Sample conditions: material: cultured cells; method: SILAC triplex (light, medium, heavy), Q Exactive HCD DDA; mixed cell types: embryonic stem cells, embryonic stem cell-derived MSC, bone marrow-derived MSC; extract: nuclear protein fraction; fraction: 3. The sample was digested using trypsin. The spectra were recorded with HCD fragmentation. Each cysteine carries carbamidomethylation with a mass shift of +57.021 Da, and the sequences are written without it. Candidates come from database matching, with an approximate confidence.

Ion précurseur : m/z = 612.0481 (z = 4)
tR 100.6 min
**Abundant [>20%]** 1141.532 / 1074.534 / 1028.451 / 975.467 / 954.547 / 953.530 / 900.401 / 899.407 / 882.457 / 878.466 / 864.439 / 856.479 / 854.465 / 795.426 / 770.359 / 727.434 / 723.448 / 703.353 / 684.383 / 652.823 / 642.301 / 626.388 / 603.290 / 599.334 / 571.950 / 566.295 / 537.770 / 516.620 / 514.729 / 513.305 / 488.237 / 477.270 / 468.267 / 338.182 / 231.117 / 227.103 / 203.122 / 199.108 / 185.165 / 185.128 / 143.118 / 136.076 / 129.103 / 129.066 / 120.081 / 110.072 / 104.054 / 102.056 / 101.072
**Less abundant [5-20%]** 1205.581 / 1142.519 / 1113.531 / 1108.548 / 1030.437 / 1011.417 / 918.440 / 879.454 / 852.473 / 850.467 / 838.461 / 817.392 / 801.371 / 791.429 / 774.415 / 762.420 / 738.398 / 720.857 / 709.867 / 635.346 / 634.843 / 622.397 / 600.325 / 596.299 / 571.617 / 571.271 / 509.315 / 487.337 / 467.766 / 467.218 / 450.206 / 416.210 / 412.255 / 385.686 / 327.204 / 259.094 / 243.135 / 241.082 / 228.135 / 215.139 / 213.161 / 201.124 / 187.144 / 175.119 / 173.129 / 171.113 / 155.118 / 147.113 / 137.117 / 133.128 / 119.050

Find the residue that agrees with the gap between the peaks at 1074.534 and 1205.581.
Spacing 131.047 -> methionine (M), residue mass 131.040.

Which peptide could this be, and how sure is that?
GAMRPEQEELVMVGTNHVEYR (very strong)

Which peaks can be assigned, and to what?
y10 2+ at 603.29 | y8 at 975.47 | y9 2+ at 537.77 | immonium H at 110.07 | immonium E at 102.06 | y8 2+ at 488.24 | b9 at 1028.45 | immonium Y at 136.08 | y9 at 1074.53 | y2 at 338.18 | a2 at 101.07 | b7 at 770.36 | immonium M at 104.05 | y5 at 703.35 | y4 at 566.30 | b9 2+ at 514.73 | y11 2+ at 652.82 | b8 at 899.41 | b6 at 642.30 | b10 at 1141.53 | b2 at 129.07 | y1 at 175.12 | b10 2+ at 571.27 | b4 at 416.21 | y6 at 817.39 | y3 at 467.22 | y10 at 1205.58 | b8 2+ at 450.21 | y7 at 918.44 | b7 2+ at 385.69 | a10 at 1113.53 | b9-NH3 at 1011.42

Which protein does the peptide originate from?
Protein-tyrosine sulfotransferase 2 (TPST2, O60704), residues 43 to 63.

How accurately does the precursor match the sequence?
Referenced to the computed m/z of 612.0467, the error is +2.3 ppm.

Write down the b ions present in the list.
b2, b4, b6, b7, b8, b9 and b10.